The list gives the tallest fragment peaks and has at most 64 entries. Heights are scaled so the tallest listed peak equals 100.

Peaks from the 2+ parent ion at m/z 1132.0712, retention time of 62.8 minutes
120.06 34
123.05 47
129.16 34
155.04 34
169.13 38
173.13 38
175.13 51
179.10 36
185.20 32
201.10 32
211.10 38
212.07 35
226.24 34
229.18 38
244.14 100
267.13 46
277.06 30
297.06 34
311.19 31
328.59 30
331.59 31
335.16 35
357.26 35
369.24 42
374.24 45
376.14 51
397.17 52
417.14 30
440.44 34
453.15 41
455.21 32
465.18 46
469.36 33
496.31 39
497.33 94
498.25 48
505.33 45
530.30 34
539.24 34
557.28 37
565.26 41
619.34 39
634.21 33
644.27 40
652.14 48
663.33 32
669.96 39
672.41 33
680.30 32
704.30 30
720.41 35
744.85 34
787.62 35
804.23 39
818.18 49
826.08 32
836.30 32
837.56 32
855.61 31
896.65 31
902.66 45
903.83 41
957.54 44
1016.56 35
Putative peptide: EFIDFLALMGDATDNIPGVPK
Match confidence: 90%
PTMs: none | Formula: C103H159N23O32S | Calculated mass: 2262.1242 Da | Precursor mass error: +1.6 ppm | Share of listed intensity explained: 15% | Backbone bonds with an ion: 6 of 20 | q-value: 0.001 | Neutral mass: 2262.128 Da | Order not shown by the fragments: E1-F2, I3-D4, L6-A7, L8-I16, P17-V19, P20-K21
Fragment annotation: 244.14: y2+, 497.33: y5+, 652.14: b5+, 505.33: b4+, 120.06: immonium F, 836.30: b7+, 277.06: b2+

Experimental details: This one is from Buchnera aphidicola str. APS (Acyrthosiphon pisum). Recorded for this sample: strain: APS (symbiont of Acyrthosiphon pisum); material: Buchnera cells isolated from pea aphids; host: Acyrthosiphon pisum line LSR1, 4th instar. Cleaved with trypsin. Instrument: Orbitrap Fusion. Expect fragment mass errors of up to 0.5 m/z.